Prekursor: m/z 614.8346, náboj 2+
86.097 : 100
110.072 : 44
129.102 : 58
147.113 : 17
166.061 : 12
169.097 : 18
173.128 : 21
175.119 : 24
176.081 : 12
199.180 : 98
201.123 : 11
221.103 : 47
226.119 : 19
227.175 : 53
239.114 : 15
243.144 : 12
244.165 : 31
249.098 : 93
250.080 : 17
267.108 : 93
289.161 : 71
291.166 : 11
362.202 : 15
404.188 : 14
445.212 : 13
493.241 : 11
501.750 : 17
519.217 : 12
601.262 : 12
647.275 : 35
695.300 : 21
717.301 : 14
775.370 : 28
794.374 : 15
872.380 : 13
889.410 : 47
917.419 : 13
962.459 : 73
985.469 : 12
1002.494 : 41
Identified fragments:
imm. L/I	86.097
y1+	175.119
a2+	199.180
b2+	227.175
int NK	243.144
y2+	289.161
y3+	404.188
y7++	445.212
y8-NH3++	493.241
y8++	501.750
y4+	519.217
y5+	647.275
y6+	775.370
y7-NH3+	872.380
y7+	889.410
y8-NH3+	985.469
y8+	1002.494
Candidate sequences:
#1 LIINKQDDNR, 99%
Modifications: none; Formula: C51H89N17O18; Matched intensity: 47%; Cleavages seen: 8 of 9; Precursor neutral mass: 1227.655 Da; Stretches of unproven order: none
Probably mixed in: EHPAVSMDASGK, charge 2, m/z 614.78; its peaks: y1+ 147.113, b2+ 267.108, y3+ 291.166, y4+ 362.202, y7+ 695.300, y8+ 794.374, y10+ 962.459

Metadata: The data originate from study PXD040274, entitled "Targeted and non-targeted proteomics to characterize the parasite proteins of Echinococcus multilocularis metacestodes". The material is from Echinococcus multilocularis. Sample conditions: material: metacestode vesicle tissue; method: nanoLC C18, Q Exactive, data-dependent label-free. Digestion of the proteins employed trypsin. Ions fragmented via HCD.